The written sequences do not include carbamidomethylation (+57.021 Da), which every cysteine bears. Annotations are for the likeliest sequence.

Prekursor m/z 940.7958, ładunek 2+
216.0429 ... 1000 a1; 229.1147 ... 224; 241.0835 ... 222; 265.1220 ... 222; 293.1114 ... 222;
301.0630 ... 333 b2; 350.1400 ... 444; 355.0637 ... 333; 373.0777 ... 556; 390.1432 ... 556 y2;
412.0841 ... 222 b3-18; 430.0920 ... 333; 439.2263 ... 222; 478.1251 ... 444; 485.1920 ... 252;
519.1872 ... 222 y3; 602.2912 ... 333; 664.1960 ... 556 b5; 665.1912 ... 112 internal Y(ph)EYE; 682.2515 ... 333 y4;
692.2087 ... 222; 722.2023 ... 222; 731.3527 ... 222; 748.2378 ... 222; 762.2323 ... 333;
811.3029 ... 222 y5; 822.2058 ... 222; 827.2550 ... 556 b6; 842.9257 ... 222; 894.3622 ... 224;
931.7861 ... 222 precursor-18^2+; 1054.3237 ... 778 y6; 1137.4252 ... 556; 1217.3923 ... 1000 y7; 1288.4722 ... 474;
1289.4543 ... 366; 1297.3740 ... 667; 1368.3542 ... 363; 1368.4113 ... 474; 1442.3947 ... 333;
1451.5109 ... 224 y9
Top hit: Y(ph)GEYAYY(ph)EYEY(ph)K (confidence 40%) / YGEYAY(ph)Y(ph)EYEY(ph)K (confidence 35%) / YGEY(ph)AYY(ph)EYEY(ph)K (confidence 20%)

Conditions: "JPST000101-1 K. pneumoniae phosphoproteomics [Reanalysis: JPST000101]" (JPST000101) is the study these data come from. The specimen is from Klebsiella pneumoniae. Phosphoproteomics of bacteria using a phosphopeptide enrichment protocol designed to identify over 1000 phosphopeptides from a single bacterial sample, used to define serine/threonine phosphorylation motifs. Experimental condition: extract: phosphopeptide enrichment. Digestion protease: trypsin. Tandem mass spectra were obtained on TripleTOF 5600.